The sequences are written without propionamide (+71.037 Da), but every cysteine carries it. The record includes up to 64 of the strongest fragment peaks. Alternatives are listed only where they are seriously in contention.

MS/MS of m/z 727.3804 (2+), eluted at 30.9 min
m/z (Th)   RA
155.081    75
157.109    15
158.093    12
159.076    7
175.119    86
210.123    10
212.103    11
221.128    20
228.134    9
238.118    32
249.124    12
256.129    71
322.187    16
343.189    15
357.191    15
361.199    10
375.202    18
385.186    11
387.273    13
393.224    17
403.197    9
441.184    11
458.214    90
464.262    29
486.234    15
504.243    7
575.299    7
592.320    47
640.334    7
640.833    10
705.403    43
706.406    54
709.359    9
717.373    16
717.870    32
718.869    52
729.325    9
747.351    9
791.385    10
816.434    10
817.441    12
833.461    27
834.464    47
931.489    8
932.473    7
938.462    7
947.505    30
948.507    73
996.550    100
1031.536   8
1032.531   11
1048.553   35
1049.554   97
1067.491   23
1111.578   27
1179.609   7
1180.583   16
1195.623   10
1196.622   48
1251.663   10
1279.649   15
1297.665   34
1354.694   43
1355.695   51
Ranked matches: {"RWN[Deamidated]GYLFELVR": "99%"}
Modified residues: deamidation on N3
Chemical formula: C69H100N18O17
Monoisotopic mass: 1452.7514 Da
Explained intensity: 32%
Backbone bonds with an ion: 8 of 10
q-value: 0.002
Observed mass: 1452.746 Da
Ions assigned:
996.55	y8
458.21	b3
175.12	y1
718.87	precursor-NH3++
1297.67	y10
1111.58	y9
1067.49	b8
1180.58	b9
157.11	y1-H2O
1279.65	b10
343.19	b2
387.27	y3
158.09	y1-NH3
441.18	b3-NH3
791.39	b6
640.83	b10++ isotope
640.33	b10++
938.46	b7

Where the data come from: Digestion protease: trypsin. Mass spectrometer Orbitrap Exploris 240, fragmentation HCD.